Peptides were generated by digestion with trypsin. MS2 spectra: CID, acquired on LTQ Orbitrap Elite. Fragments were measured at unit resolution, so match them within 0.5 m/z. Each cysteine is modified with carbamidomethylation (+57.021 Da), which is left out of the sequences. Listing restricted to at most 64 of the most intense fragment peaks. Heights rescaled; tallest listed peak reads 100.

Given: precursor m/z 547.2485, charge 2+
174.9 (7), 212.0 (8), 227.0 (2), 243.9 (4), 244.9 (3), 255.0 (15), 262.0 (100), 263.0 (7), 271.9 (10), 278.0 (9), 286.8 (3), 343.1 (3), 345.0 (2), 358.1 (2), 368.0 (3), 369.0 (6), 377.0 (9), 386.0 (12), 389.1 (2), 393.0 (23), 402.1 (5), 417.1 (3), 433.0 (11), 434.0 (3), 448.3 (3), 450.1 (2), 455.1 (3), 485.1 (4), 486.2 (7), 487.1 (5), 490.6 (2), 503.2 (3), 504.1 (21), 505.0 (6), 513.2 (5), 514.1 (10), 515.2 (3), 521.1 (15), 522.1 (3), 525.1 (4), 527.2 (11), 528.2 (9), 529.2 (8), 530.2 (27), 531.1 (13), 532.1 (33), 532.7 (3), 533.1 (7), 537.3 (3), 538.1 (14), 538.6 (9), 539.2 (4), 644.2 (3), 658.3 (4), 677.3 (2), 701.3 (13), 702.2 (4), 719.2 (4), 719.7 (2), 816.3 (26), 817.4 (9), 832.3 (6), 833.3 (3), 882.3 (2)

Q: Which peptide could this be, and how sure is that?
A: YNDGVPADSR - firm

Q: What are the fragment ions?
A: 174.9 y1, 262.0 y2, 377.0 y3, 644.2 y6, 701.3 y7, 816.3 y8, 278.0 b2, 393.0 b3, 450.1 b4, 832.3 b8, 527.2 y5-H2O, 433.0 b4-NH3, 532.1 b5-NH3, 521.1 a5, 538.1 precursor-H2O++, 434.0 b4-NH3 isotope, 702.2 y7 isotope, 817.4 y8 isotope, 833.3 b8 isotope

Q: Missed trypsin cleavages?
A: Missed cleavages: none.